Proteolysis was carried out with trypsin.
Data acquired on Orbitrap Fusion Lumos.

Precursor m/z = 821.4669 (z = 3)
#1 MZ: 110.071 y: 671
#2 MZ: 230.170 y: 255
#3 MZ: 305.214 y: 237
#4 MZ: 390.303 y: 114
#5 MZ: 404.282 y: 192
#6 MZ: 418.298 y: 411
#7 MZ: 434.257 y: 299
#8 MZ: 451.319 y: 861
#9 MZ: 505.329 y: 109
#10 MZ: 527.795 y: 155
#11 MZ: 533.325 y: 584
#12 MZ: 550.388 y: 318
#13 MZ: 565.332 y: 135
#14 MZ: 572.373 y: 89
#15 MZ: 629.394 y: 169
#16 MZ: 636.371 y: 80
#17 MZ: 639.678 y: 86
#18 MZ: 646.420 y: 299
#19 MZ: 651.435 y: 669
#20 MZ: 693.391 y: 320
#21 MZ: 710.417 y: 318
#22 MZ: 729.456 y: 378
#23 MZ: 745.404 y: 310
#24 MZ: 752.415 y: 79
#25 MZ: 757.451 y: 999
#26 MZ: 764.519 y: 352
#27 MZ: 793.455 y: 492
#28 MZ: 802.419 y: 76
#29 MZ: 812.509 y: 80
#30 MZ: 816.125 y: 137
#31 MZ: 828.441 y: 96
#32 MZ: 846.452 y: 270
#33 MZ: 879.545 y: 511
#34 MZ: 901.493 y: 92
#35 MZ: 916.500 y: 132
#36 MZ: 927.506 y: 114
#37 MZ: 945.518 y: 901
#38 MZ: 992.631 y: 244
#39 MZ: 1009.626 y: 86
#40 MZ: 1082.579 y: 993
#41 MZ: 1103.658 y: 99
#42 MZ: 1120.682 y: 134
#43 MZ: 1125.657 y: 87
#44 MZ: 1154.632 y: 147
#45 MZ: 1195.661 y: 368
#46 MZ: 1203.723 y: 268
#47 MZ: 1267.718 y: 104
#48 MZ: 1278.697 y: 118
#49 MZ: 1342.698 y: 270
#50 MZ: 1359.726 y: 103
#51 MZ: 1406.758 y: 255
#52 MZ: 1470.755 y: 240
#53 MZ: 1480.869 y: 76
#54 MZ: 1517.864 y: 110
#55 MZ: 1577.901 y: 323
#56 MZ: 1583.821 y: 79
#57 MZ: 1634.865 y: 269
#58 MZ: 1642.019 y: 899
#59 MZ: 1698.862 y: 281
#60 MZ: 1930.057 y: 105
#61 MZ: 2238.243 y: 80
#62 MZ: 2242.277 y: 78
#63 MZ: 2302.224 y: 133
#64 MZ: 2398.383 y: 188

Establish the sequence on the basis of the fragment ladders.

Taking the precursor at m/z 821.4669 with its charge of 3+, we get a neutral mass of 2461.379 Da.

Here is the y series, read from the C-terminus and starting from water plus a proton (19.018):
y1 451.319: +432.301 = K(+304.21)
y2 550.388: +99.069 = V
y3 651.435: +101.047 = T
y4 764.519: +113.084 = L/I
y5 879.545: +115.026 = D
y6 992.631: +113.086 = L/I
y7 1120.682: +128.051 = Q
y8 1267.718: +147.036 = M(+15.99)
y10 1517.864: +250.146 = a gap that could be H + L/I
y(n) 1930.057: +412.193 = an unresolved gap
Remaining mass between the last y ion and MH+: 532.33 = a gap that could be D + L/I, or E + V, after taking off the terminal +304.21

b series from the N-terminal end, starting value H+ (1.007):
b1 434.257: +433.250 = E with the terminal +304.21
b2 533.325: +99.068 = V
b4 745.404: +212.079 = a gap that could be D + P
b5 846.452: +101.048 = T
b6 945.518: +99.066 = V
b7 1082.579: +137.061 = H
b8 1195.661: +113.082 = L/I
b9 1342.698: +147.037 = M(+15.99)
b10 1470.755: +128.057 = Q
b12 1698.862: +228.107 = a gap that could be D + L/I, or E + V, or M + P

So far the sequence reads (tmtpro)-EV{212.079}TVHLM(ox)QLDLTVK(tmtpro), with masses in place of the unread parts. L is written for L/I.

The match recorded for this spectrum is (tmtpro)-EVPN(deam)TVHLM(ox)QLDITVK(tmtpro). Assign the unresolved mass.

212.079: PN(deam), 212.080 by calculation
The peptide's calculated mass is 2461.375 Da.

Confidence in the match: 95%
Interpreted peaks:
mz,ion
110.071,imm H
305.214,tag ion
434.257,b_1
451.319,y_1
505.329,a_2
533.325,b_2
550.388,y_2
651.435,y_3
745.404,b_4
764.519,y_4
828.441,b_5-H2O
846.452,b_5
879.545,y_5
927.506,b_6-H2O
945.518,b_6
992.631,y_6
1082.579,b_7
1103.658,y_7-NH3
1120.682,y_7
1195.661,b_8
1203.723,y_8-CH4SO
1267.718,y_8
1278.697,b_9-CH4SO
1342.698,b_9
1406.758,b_10-CH4SO
1470.755,b_10
1517.864,y_10
1634.865,b_12-CH4SO
1698.862,b_12
1930.057,y_14